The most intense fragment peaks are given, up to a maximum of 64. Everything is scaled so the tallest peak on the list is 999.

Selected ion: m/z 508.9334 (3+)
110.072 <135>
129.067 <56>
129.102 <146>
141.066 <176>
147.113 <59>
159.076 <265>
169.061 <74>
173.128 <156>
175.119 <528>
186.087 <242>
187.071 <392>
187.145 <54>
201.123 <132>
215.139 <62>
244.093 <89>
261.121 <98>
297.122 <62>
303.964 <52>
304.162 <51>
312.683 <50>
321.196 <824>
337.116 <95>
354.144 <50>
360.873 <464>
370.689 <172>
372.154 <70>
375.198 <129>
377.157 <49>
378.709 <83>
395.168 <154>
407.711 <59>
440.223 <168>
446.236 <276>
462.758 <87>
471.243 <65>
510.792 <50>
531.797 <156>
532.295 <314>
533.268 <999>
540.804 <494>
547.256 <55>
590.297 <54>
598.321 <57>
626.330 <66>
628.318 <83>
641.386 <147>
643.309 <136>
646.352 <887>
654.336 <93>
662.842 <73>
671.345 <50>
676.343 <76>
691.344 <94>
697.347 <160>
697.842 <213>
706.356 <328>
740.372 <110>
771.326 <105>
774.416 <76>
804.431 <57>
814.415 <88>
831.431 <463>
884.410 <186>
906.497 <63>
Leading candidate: ISEDPARDGPGVRR (secure, 99%)
PTMs: none | Molecular formula: C62H105N23O22 | Backbone bonds with an ion: 7 of 13 | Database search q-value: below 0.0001 | Taxon: Mus musculus | Precursor neutral mass: 1523.778 Da | Residues the ladder does not order: P5-R7, G9-R13
Peak annotations: a2 (173.128) | y1 (175.119) | b2 (201.123) | y6-NH3 2+ (312.683) | y6 2+ (321.196) | y7 2+ (378.709) | int(DPAR) (440.223) | y13 3+ (471.243) | y10-H2O 2+ (531.797) | y10-NH3 2+ (532.295) | y10 2+ (540.804) | y11 2+ (598.321) | y6 (641.386) | y12 2+ (662.842) | y13-H2O 2+ (697.347) | y13-NH3 2+ (697.842) | y13 2+ (706.356) | b8 (884.410)
Probable second peptide in the scan: GEGQLSAAER [z=2] - b2 (187.071) | b3 (244.093) | y2 (304.162) | b4 (372.154) | y3 (375.198) | y4 (446.236) | y5 (533.268) | b7 (643.309) | y6 (646.352) | y7 (774.416) | y8 (831.431)

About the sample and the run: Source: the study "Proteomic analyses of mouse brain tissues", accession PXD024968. Sample origin: Mus musculus. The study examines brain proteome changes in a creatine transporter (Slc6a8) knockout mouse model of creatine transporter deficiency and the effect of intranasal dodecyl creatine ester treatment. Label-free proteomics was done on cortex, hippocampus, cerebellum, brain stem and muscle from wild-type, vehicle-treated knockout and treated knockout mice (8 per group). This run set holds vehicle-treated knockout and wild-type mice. Digestion was done with trypsin. How were the spectra acquired? On Q Exactive HF, using HCD.